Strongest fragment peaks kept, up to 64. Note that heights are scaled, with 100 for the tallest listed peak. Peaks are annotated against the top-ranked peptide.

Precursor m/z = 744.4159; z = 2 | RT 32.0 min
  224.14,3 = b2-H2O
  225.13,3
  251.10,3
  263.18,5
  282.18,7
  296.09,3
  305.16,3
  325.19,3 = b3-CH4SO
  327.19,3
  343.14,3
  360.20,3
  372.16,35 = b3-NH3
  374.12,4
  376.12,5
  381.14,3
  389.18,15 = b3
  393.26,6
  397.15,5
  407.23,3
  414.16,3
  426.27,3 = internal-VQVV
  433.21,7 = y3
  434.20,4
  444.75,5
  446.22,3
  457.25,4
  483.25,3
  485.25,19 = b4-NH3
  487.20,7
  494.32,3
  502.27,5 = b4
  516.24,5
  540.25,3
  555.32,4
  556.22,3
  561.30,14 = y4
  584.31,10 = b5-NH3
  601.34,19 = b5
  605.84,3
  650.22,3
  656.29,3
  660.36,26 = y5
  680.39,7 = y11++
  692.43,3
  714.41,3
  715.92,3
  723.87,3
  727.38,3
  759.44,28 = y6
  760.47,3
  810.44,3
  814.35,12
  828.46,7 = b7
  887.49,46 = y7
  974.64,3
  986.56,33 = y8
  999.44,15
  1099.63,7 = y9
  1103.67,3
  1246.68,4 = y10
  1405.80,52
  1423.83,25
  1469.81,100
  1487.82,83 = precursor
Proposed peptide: QIM[Oxidation]LVQVVKEER
Certainty: secure
Mods: oxidation on M3
Precursor mass error: -0.3 ppm
Explained intensity: 52%
Bonds covered: 9 of 11
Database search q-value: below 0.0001
Source protein: Ribonuclease E (rne, A0A0H3CAR6)
Residues: 155-166
Taxon: Caulobacter vibrioides
Measured neutral mass: 1486.817 Da
Stretches of unproven order: E10-R12

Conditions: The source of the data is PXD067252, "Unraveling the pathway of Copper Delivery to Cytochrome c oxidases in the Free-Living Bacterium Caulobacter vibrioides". This sample is of Caulobacter vibrioides NA1000 origin. For digestion, trypsin was used. MS instrument: timsTOF Pro.